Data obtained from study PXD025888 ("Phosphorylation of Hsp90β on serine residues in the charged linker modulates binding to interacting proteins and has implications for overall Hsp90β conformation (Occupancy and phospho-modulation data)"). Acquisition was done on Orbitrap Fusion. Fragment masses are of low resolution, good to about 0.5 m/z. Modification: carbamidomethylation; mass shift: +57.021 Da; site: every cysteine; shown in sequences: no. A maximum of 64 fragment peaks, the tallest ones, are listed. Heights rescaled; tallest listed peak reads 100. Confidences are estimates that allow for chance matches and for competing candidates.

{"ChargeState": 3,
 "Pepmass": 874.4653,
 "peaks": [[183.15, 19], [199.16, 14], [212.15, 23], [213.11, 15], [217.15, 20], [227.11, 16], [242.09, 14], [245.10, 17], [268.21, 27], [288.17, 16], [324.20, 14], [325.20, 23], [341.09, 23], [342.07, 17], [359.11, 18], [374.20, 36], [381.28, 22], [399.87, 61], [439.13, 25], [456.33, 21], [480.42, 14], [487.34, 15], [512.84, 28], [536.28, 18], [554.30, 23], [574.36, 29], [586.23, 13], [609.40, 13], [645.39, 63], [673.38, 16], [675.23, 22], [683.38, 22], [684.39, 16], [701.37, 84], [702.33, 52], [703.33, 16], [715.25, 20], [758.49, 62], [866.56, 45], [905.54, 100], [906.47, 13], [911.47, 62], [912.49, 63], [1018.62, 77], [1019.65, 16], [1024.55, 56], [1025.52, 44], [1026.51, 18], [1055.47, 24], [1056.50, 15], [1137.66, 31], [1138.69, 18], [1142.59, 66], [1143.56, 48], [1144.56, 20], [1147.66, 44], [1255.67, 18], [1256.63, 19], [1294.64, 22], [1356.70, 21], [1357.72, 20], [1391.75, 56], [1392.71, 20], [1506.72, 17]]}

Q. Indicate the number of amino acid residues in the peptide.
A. Its length is 23 residues.

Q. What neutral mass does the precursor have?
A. 2620.374 Da, obtained as 3 × (m/z − 1.00728).

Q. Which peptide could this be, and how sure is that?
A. HTDSLFPILLQTLSDESDEVILK[Label:13C(6)15N(2)]
Est. probability: 0.99
Other candidates: -

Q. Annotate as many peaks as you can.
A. 268.21 -> y2 | 381.28 -> y3 | 399.87 -> b7++ | 456.33 -> b8++ | 480.42 -> y4 | 512.84 -> b9++ | 536.28 -> b5-H2O | 554.30 -> b5 | 609.40 -> y5 | 673.38 -> a6 | 701.37 -> b6 | 911.47 -> b8 | 912.49 -> y16++ | 1024.55 -> b9 | 1025.52 -> b9 13C | 1055.47 -> y9 | 1056.50 -> y9 13C | 1137.66 -> b10 | 1138.69 -> b10 13C | 1142.59 -> y10 | 1143.56 -> y10 13C | 1255.67 -> y11 | 1356.70 -> y12 | 1357.72 -> y12 13C